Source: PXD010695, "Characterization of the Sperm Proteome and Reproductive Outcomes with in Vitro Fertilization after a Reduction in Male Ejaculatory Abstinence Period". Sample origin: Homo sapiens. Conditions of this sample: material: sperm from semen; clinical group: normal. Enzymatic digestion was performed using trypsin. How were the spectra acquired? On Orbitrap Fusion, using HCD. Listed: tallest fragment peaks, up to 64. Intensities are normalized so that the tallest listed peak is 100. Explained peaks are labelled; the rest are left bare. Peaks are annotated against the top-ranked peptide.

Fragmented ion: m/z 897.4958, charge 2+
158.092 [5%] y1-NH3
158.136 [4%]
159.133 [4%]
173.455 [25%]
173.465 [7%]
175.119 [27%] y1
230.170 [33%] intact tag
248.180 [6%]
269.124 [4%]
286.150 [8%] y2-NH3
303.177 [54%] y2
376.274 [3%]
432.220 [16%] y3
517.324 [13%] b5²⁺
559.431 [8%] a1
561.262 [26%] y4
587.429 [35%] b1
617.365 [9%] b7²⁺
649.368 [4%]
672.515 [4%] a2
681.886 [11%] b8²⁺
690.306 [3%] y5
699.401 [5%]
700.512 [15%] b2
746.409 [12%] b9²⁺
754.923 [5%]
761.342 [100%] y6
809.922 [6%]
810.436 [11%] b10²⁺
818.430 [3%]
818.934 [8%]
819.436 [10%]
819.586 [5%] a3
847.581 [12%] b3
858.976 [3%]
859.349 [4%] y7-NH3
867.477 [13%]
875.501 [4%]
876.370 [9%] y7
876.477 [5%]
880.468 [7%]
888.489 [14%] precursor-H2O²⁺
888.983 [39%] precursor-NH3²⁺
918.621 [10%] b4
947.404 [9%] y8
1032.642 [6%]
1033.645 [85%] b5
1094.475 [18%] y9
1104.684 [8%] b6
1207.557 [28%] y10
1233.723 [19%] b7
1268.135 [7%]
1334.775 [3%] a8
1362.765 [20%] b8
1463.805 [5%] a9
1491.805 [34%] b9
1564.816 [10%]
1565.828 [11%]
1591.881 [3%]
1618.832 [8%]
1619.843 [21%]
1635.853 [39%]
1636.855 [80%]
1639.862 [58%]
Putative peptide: [TMT6plex]-K[TMT6plex]LFADAEEEQR - 99%
Modified residues: a TMT 6/10/11-plex tag on the N-terminus and a TMT 6/10/11-plex tag on K1; Elemental formula: C73[13C]8H130N18[15N]2O25; Calculated mass: 1792.9725 Da; Mass error: +2.5 ppm; Matched intensity: 66%; Protein's organism: Homo sapiens